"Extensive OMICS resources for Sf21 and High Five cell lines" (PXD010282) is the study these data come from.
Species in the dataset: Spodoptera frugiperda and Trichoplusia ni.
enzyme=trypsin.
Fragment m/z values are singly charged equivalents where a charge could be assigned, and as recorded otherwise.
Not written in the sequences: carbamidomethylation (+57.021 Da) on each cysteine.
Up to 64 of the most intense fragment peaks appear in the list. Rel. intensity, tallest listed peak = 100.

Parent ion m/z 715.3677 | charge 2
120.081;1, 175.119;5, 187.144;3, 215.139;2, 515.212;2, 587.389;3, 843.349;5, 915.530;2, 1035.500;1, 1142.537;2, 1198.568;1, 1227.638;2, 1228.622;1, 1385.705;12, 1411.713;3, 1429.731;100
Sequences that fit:
1) TLYDNVDVVTIR with a sodium ion in place of a proton (+21.982 Da) (unlocalised) - tentative, 40%
Annotated peaks: y1 175.119, a2 187.144, b2 215.139, b4 515.212, y5 587.389, b7 843.349, y8 915.530, b10 1142.537, y10-NH3 1198.568, p 1429.731